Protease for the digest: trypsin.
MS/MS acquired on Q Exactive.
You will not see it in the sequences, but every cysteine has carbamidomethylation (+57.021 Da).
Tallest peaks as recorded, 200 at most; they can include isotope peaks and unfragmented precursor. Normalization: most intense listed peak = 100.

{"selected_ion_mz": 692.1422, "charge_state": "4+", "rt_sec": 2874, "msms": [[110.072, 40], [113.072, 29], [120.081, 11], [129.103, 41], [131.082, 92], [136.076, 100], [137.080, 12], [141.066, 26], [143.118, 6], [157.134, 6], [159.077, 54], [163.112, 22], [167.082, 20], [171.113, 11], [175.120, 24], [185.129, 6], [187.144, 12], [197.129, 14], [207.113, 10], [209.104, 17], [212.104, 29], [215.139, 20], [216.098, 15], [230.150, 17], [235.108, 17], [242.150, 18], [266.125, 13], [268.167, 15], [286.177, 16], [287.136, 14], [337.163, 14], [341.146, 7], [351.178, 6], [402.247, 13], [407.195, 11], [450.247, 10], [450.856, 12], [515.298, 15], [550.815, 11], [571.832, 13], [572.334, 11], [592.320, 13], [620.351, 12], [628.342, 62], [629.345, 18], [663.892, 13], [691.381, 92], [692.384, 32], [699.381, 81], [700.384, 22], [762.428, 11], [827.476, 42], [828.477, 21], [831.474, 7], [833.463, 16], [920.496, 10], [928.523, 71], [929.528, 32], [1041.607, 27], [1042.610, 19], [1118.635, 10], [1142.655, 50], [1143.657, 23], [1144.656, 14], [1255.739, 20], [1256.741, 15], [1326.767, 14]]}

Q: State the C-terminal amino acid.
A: That is arginine (R).

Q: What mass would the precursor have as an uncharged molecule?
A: 2764.540 Da, from (m/z − 1.00728) × 4.

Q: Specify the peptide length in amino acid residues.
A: Length: 28 residues.

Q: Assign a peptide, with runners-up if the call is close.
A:
* ASAGLLGAHAAAITAYALTLTKAPENLR: confident, 99%

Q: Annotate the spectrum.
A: 110.072 -> imm. H, 131.082 -> a2, 136.076 -> imm. Y, 137.080 -> imm. Y 13C, 141.066 -> b2-18, 143.118 -> int(GL-28), 157.134 -> int(AI-28), 159.077 -> b2, 171.113 -> int(GL), 175.120 -> y1, 185.129 -> int(AI), 187.144 -> int(IT-28), 197.129 -> int(IT-18), 207.113 -> int(AY-28), 209.104 -> int(AH), 212.104 -> b3-18, 215.139 -> int(IT), 216.098 -> int(SAG), 230.150 -> int(TK), 235.108 -> int(AY), 242.150 -> int(AGL), 266.125 -> int(GAH), 268.167 -> int(AIT-18), 286.177 -> int(AIT), 287.136 -> b4, 337.163 -> int(GAHA), 341.146 -> int(PEN), 351.178 -> int(AHAA), 402.247 -> y3, 407.195 -> int(TAYA), 571.832 -> y10^2+, 572.334 -> y10^2+ 13C, 628.342 -> y5, 629.345 -> y5 13C, 663.892 -> y12^2+, 699.381 -> y6, 700.384 -> y6 13C, 827.476 -> y7, 828.477 -> y7 13C, 831.474 -> y15^2+, 920.496 -> b11, 928.523 -> y8, 929.528 -> y8 13C, 1041.607 -> y9, 1042.610 -> y9 13C, 1142.655 -> y10, 1143.657 -> y10 13C, 1144.656 -> y10 13C2, 1255.739 -> y11, 1256.741 -> y11 13C, 1326.767 -> y12

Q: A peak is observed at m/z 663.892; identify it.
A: The ion at m/z 663.892 is y12^2+, corresponding to the last 12 residues (ALTLTKAPENLR), charge 2+.